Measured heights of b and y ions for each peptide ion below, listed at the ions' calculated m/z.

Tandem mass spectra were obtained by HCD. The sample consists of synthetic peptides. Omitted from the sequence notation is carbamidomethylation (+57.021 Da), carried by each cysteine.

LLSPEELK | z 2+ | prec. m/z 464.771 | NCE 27
147.113   10 = y1
227.175   37 = b2
260.197   9 = y2
308.171   7 = y5++
314.207   7 = b3
351.687   7 = y6++
389.239   2 = y3
518.282   5 = y4
615.335   28 = y5
702.367   100 = y6
815.451   15 = y7

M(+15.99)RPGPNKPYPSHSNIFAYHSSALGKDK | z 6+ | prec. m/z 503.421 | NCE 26
147.113   19 = y1
224.132   12 = y4++
240.141   15 = y7+++
262.140   19 = y2
278.139   4 = b5++
280.674   11 = y5++
304.144   35 = b2
314.838   24 = y9+++
335.160   6 = b6++
359.708   7 = y7++
369.193   12 = y10+++
392.872   7 = y11+++
399.208   22 = b7++
403.224   47 = y8++
441.895   12 = y12+++
447.256   83 = y4
447.734   5 = b8++
458.218   38 = b4
460.228   27 = b12+++
471.754   86 = y9++
479.589   5 = y13+++
489.238   24 = b13+++
527.253   57 = b14+++
529.266   22 = b9++
546.614   11 = y15+++
553.285   32 = y10++
560.340   13 = y5
564.947   49 = b15+++
588.804   66 = y11++
592.301   29 = y16+++
613.970   25 = b16+++
621.308   39 = b11++
621.311   39 = y17+++
631.377   6 = y6
637.649   32 = b17+++
653.662   100 = y18+++
662.338   54 = y12++
669.314   49 = b6
689.838   9 = b12++
692.004   8 = b18+++
708.017   9 = y19+++
718.409   8 = y7
718.880   16 = y13++
740.367   10 = y20+++
775.902   6 = y14++
797.409   14 = b7
805.441   20 = y8
819.418   6 = y15++
955.970   9 = b17++

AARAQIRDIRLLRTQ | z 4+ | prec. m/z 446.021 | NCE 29
143.081   1 = b2
147.076   2 = y1
248.124   1 = y2
249.643   1 = b5++
299.183   1 = b3
370.220   1 = b4
384.235   2 = b7++
384.563   2 = b10+++
393.751   1 = y6++
404.225   1 = y3
422.258   1 = b11+++
441.749   93 = b8++
450.293   100 = y7++
459.953   1 = b12+++
494.967   1 = y12+++
498.278   2 = b5
498.291   2 = b9++
507.806   1 = y8++
511.986   1 = b13+++
517.309   1 = y4
545.669   1 = b14+++
611.362   1 = b6
630.393   2 = y5

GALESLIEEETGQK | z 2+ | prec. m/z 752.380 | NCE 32
129.066   6 = b2
147.113   21 = y1
242.150   54 = b3
275.171   7 = y2
332.193   29 = y3
371.193   11 = b4
433.241   46 = y4
458.225   10 = b5
467.230   2 = y8++
562.283   26 = y5
571.309   15 = b6
684.393   2 = b7
688.351   2 = y12++
691.326   39 = y6
820.368   91 = y7
933.452   100 = y8
1046.536   35 = y9
1071.520   1 = b10
1133.568   63 = y10
1262.611   23 = y11
1375.695   2 = y12

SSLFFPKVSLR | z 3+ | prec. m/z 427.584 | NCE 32
175.071   13 = b2
175.119   6 = y1
288.155   1 = b3
288.203   1 = y2
301.703   6 = y5++
350.229   63 = y6++
375.235   12 = y3
423.763   31 = y7++
435.224   1 = b4
474.303   27 = y4
497.298   12 = y8++
553.840   8 = y9++
597.356   6 = y10++
602.398   17 = y5
699.451   100 = y6
846.520   20 = y7
993.588   7 = y8

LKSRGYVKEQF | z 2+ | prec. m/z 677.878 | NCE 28
166.086   5 = y1
242.186   3 = b2
294.145   19 = y2
423.187   5 = y3
466.787   6 = b8++
485.319   4 = b4
531.309   16 = b9++
551.282   15 = y4
595.338   100 = b10++
621.336   4 = y10++
650.351   3 = y5
705.404   6 = b6
804.473   23 = b7
870.436   3 = y7
932.568   31 = b8
1061.610   33 = b9
1113.569   7 = y9

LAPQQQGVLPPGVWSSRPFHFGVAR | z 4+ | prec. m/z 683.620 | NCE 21
185.128   4 = b2
410.240   1 = b4
482.918   2 = y12+++
515.941   1 = y13+++
538.298   2 = b5
549.314   1 = y5
567.299   1 = y15+++
587.317   1 = y10++
599.650   100 = y16+++
630.833   3 = y11++
637.344   12 = y17+++
666.357   3 = b6
689.374   3 = y19+++
723.378   5 = b7
723.873   7 = y12++
732.060   2 = y20+++
773.407   2 = y13++
774.747   1 = y21+++
777.411   1 = b21+++
801.918   3 = y14++
822.447   16 = b8
849.784   8 = y23+++
850.444   34 = y15++
898.971   47 = y16++
935.531   20 = b9
955.513   6 = y17++
1033.558   1 = y19++

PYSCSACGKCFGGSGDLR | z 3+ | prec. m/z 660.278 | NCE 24
261.123   26 = b2
288.203   69 = y2
348.155   8 = b3
460.251   1 = y4
484.716   7 = y9++
508.186   3 = b4
547.283   3 = y5
548.764   1 = y10++
577.275   3 = y11++
586.220   12 = b10++
595.218   1 = b5
604.305   6 = y6
657.290   8 = y12++
666.255   4 = b6
688.265   1 = b12++
692.808   6 = y13++
716.776   3 = b13++
736.324   12 = y14++
760.292   1 = b14++
808.395   12 = y8
816.340   14 = y15++
826.286   4 = b7
846.316   78 = b16++
859.856   100 = y16++
941.387   27 = y17++
968.425   11 = y9
1011.402   6 = b9

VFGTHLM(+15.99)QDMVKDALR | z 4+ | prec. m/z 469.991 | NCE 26
175.119   4 = y1
180.124   1 = y3++
247.144   5 = b2
301.685   5 = y5++
351.219   1 = y6++
359.240   6 = y3
416.739   7 = y7++
445.897   1 = y11+++
474.267   9 = y4
491.583   14 = y12+++
525.266   4 = y13+++
538.282   10 = y9++
544.273   71 = y14+++
593.296   100 = y15+++
602.362   11 = y5
611.800   8 = y10++
668.342   11 = y11++
701.430   4 = y6
736.871   4 = y12++
1176.518   1 = b10

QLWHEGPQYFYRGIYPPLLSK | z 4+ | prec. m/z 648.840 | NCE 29
147.113   21 = y1
234.145   40 = y2
242.150   9 = b2
279.186   3 = y5++
327.713   40 = y6++
347.229   20 = y3
424.706   11 = b7++
460.313   6 = y4
488.735   3 = b8++
557.366   47 = y5
565.288   4 = b4
614.670   22 = y15+++
653.880   31 = y11++
654.419   78 = y6
679.332   3 = b16+++
722.377   22 = y18+++
727.414   91 = y12++
751.352   7 = b6
784.404   37 = y19+++
808.945   100 = y13++
816.083   3 = b20+++
817.482   13 = y7
822.099   7 = y20+++
848.405   12 = b7
872.975   29 = y14++
888.436   6 = b14++
921.501   15 = y15++
950.012   20 = y16++
969.968   11 = b15++
1014.533   15 = y17++

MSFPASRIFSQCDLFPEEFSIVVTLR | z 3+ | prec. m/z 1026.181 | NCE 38
175.119   23 = y1
219.080   10 = b2
288.203   6 = y2
366.148   2 = b3
389.251   9 = y3
488.319   10 = y4
587.388   14 = y5
645.359   4 = y11++
700.472   10 = y6
777.371   8 = b7
787.504   25 = y7
890.455   3 = b8
934.572   30 = y8
1020.509   4 = y17++
1037.524   10 = b9
1063.615   26 = y9
1124.556   3 = b10
1145.519   4 = b19++
1192.657   15 = y10
1252.614   4 = b11
1289.710   100 = y11
1356.197   5 = y23++
1436.778   14 = y12
1527.672   28 = b13
1640.756   4 = b14
1787.824   3 = b15